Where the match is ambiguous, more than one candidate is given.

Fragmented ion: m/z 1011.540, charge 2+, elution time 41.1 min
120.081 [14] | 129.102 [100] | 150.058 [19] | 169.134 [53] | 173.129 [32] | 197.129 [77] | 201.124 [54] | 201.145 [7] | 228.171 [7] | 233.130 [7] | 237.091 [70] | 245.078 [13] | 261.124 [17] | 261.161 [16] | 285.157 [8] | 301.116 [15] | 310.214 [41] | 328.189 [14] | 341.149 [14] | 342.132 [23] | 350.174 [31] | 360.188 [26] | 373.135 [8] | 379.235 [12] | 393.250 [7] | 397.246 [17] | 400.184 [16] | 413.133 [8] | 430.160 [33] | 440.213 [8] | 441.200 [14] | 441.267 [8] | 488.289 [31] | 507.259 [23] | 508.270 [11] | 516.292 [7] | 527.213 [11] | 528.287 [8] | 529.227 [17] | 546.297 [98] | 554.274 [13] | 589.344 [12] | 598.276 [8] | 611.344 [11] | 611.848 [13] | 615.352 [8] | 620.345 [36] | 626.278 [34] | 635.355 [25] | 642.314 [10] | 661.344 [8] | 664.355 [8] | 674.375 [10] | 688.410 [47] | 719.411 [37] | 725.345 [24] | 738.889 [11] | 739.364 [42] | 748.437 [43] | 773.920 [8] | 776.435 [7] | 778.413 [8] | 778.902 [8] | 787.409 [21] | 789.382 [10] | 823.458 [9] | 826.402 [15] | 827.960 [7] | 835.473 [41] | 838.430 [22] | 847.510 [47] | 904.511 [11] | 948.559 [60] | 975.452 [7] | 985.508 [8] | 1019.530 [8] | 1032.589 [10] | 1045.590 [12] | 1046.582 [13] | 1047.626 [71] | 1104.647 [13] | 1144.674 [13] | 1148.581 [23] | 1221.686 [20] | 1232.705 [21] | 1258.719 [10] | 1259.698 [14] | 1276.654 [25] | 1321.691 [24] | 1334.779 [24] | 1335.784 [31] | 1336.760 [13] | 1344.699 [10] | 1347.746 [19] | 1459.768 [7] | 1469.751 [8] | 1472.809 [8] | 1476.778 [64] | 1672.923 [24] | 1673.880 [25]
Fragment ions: 546.297 (y5), 1047.626 (b9), 237.091 (y2), 1476.778 (b13), 948.559 (b8), 201.124 (b2), 688.410 (b6), 835.473 (b7), 310.214 (internal PVI), 719.411 (internal PYVFIV), 620.345 (internal PYVFI), 430.160 (internal GQDE), 173.129 (a2), 350.174 (y3), 488.289 (internal VKPY), 1672.923 (b15), 507.259 (internal PYVF), 342.132 (internal DEP), 787.409 (b14 2+), 1232.705 (b11), 150.058 (y1), 1347.746 (b12), 397.246 (internal PVIS), 400.184 (internal VGQD), 301.116 (internal GQD), 120.081 (immonium F), 441.200 (internal DEPV), 1104.647 (b10), 589.344 (b5), 738.889 (b13 2+), 674.375 (b12 2+), 778.902 (b14-NH3 2+), 528.287 (y5-H2O), 285.157 (internal VGQ), 778.413 (b14-H2O 2+), 373.135 (internal QDE), 1459.768 (b13-NH3), 975.452 (y9), 827.960 (b15-H2O 2+)
Match: TVKPYVFIVGQDEPVISM (confidence 99%)
Calculated monoisotopic mass: 2021.0544 Da; Explained intensity: 49%; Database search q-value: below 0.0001; Protein match: Small ribosomal subunit protein eS4 (rps4e, P62428); Location: 227-244; Neutral mass: 2021.065 Da

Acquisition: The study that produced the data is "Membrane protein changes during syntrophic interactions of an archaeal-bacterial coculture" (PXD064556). The study's record names Nitratidesulfovibrio vulgaris str. Hildenborough and Methanococcus maripaludis S2. Conditions of this sample: treatment: monoculture; material: whole cells; medium: CCMA medium, anaerobic, 37 °C; time: stationary phase. Proteins were proteolysed with trypsin. Acquisition details: instrument Orbitrap Exploris 480, fragmentation HCD.